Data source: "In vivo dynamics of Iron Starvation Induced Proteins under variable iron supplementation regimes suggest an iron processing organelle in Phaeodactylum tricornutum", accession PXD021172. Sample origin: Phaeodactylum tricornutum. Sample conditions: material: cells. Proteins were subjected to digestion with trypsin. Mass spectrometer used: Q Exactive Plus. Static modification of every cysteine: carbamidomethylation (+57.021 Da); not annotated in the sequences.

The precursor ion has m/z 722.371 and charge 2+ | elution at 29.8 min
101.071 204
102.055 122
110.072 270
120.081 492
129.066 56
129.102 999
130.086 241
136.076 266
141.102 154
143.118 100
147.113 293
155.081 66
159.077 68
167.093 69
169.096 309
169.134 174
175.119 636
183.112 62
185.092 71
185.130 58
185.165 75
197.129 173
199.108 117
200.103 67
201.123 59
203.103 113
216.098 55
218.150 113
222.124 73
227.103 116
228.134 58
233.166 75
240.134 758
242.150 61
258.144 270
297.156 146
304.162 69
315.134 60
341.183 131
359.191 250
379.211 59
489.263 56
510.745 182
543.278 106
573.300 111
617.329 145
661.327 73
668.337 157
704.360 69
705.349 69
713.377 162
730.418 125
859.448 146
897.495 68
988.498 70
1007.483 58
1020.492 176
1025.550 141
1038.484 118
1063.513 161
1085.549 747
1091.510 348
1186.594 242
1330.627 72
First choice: EKTPEEIAEIER (0.99)
Modified residues: none
Intensity explained: 34%
Bond coverage: 8 of 11
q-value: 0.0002
Peak labels:
ion	m/z
a1+	102.055
y1+	175.119
b2-H2O+	240.134
b2+	258.144
y2+	304.162
b3-H2O+	341.183
b3+	359.191
y9++	543.278
y5+	617.329
y6+	730.418
y7+	859.448
y8+	988.498
y9+	1085.549
y10+	1186.594